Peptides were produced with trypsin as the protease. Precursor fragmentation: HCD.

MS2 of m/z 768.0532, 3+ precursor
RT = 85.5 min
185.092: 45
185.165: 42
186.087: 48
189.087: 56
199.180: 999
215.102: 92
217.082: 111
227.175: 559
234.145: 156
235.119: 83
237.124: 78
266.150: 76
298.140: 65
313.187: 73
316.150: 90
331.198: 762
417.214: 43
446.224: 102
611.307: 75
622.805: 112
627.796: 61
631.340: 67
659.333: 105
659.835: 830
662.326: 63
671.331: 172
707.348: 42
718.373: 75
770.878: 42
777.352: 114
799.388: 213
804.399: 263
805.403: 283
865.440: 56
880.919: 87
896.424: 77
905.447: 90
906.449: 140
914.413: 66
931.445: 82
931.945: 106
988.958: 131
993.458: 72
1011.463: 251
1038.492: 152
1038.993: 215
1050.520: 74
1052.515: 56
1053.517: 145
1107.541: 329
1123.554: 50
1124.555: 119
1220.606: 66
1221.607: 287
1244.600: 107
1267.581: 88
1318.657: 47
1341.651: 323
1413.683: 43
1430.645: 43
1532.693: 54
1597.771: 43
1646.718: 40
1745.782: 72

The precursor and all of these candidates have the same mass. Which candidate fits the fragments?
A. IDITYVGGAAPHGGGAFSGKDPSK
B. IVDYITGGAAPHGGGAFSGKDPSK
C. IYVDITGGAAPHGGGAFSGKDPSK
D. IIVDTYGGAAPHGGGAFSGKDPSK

D
The b and y ion matches total 15 for A, 16 for B, 16 for C and 20 for D.

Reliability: near certain
Annotated peaks: 185.092 is internal-PS, 186.087 is internal-GGA, 199.180 is a2, 215.102 is y4-NH3^2, 227.175 is b2, 234.145 is y2, 235.119 is internal-PH, 298.140 is internal-VDT-H2O, 313.187 is y3-H2O, 316.150 is internal-VDT, 331.198 is y3, 446.224 is y4, 622.805 is y13^2, 631.340 is y6, 662.326 is y14-H2O^2, 671.331 is y14^2, 718.373 is y7, 770.878 is y17^2, 799.388 is y18^2, 865.440 is y8, 880.919 is y19^2, 931.445 is y20^2, 931.945 is y20^2 isotope, 988.958 is y21^2, 1038.492 is y22^2, 1038.993 is y22^2 isotope, 1050.520 is y11, 1107.541 is y12, 1244.600 is y13, 1341.651 is y14, 1597.771 is y18
Further peaks fit a co-eluting peptide: SEPPAFTPASNPYR, 2+, precursor 767.37. Ions: 217.082 is b2, 707.348 is y6, 804.399 is y7, 905.447 is y8, 1052.515 is y9, 1123.554 is y10, 1220.606 is y11